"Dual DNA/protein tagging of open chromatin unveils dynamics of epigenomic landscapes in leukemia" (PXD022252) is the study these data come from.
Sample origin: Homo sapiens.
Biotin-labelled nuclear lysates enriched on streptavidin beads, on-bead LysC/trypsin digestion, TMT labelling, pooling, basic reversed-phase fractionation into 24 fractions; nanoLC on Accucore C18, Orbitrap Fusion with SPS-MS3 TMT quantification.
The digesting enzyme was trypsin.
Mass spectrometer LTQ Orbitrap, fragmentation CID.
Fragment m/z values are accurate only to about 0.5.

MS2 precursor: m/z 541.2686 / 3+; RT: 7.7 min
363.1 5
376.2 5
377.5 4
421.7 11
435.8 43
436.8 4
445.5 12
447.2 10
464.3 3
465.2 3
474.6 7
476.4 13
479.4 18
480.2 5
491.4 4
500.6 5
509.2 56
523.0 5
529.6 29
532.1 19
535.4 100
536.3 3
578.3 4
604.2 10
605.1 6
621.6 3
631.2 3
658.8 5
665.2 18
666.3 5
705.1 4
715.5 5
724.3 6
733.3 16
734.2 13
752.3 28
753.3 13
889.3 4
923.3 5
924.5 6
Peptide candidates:
#1 [+229.1629]-FVQEHSSSQGMR - confident, 99%
Error: -2.6 ppm
Matched intensity: 59%
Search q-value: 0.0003
Residues whose order the peaks leave open: F1-V2
Fragment matches:
precursor-H2O+++: 535.4
b(5)++: 435.8
y(7): 752.3
b(6)++: 479.4
y(6): 665.2
b(4): 733.3
b(2): 476.4
y(7) isotope: 753.3
y(8)++: 445.5
b(3): 604.2
b(11)++: 724.3
y(3): 363.1
b(7)++: 523.0
y(6) isotope: 666.3
b(10)++: 658.8
y(4): 491.4
y(5): 578.3
y(8): 889.3